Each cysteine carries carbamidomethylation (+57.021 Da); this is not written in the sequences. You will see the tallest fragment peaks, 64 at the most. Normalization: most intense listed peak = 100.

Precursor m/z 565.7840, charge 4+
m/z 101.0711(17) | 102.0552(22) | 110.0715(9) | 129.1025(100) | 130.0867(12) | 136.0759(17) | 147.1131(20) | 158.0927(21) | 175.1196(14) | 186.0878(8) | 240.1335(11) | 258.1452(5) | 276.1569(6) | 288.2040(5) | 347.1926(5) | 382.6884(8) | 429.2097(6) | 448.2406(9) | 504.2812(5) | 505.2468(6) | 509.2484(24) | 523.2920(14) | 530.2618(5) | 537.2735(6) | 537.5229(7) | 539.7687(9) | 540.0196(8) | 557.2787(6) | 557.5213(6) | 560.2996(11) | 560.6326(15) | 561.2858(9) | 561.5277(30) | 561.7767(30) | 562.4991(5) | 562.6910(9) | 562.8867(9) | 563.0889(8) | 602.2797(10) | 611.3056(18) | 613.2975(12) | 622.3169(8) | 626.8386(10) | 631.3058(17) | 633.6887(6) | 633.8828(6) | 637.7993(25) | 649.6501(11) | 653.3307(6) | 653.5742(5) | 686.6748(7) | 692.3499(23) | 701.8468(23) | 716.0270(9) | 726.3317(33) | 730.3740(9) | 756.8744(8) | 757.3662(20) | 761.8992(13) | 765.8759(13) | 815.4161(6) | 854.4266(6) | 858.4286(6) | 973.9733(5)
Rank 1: NAKDTTVQKAGEYKDYTAEK - very strong, 99%
Modified residues: none | Matched intensity: 75% | Bond coverage: 18 of 19 | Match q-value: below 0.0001 | Order not fixed by the main ion series: G11-E12
What each peak is: 101.0711 -> Imm-Q, 102.0552 -> Imm-E, 129.1025 -> y1-H2O, 130.0867 -> y1-NH3, 136.0759 -> Imm-Y, 147.1131 -> y1, 158.0927 -> a2, 186.0878 -> b2, 258.1452 -> y2-H2O, 276.1569 -> y2, 347.1926 -> y3, 429.2097 -> b4, 448.2406 -> y4, 509.2484 -> y8++, 530.2618 -> b5, 537.2735 -> y19++++, 537.5229 -> y19++++ M+1, 561.2858 -> precursor-H2O++++, 561.5277 -> precursor-NH3++++, 561.7767 -> precursor-NH3++++ M+1, 602.2797 -> y10++, 611.3056 -> y5, 613.2975 -> b6-H2O, 622.3169 -> b12++, 631.3058 -> b6, 637.7993 -> y11++, 649.6501 -> y17+++, 692.3499 -> y18+++, 701.8468 -> y12++, 716.0270 -> y19+++, 726.3317 -> y6, 730.3740 -> b7, 756.8744 -> y13-H2O++, 757.3662 -> y13-NH3++, 765.8759 -> y13++, 815.4161 -> y14++, 854.4266 -> y7, 858.4286 -> b8, 973.9733 -> y17++

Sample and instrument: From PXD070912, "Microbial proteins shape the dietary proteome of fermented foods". Bead-beating lysis in 5% SDS, S-Trap digestion with trypsin, 1 µg peptides on 75 cm PepMap C18 nanoLC, 140 min gradient, Orbitrap Exploris 480 DDA top-15. Experimental condition: material: tempeh; extract: SDS lysate, S-Trap tryptic peptides. The proteins had been digested by trypsin. Which instrument and fragmentation? Orbitrap Exploris 480 and HCD.